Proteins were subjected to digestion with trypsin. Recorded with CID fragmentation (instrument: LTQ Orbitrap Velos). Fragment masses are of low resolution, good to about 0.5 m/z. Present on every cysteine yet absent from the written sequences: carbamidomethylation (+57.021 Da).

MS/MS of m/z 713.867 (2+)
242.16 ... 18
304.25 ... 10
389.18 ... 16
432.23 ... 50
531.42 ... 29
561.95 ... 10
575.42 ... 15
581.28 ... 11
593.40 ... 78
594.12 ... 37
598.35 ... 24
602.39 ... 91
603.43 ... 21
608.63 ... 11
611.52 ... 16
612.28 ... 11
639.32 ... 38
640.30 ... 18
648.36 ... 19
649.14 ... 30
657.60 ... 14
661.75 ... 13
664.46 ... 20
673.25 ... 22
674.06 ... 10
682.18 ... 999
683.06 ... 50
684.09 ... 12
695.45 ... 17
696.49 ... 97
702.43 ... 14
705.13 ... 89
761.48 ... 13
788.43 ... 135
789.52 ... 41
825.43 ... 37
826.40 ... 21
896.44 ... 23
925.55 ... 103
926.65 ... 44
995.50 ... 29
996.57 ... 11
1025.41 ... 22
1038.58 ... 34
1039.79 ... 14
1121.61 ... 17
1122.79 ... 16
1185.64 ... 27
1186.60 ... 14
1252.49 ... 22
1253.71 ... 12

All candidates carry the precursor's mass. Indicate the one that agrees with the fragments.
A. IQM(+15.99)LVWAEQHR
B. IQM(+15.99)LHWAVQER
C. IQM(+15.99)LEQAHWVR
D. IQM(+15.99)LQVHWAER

Answer: B
For the b and y ions, the match counts are 10 for A, 18 for B, 8 for C and 10 for D.

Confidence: 99%
Labelled peaks: 788.43 = y(6), 925.55 = y(7), 602.39 = y(5), 705.13 = parent-18(2+), 593.40 = y(9)(2+), 432.23 = y(3), 926.65 = y(7)+i, 789.52 = y(6)+i, 639.32 = b(5), 825.43 = b(6), 1038.58 = y(8), 995.50 = b(8), 531.42 = y(4), 1185.64 = y(9), 896.44 = b(7), 826.40 = b(6)+i, 603.43 = y(5)+i, 640.30 = b(5)+i, 1186.60 = y(9)+i, 996.57 = b(8)+i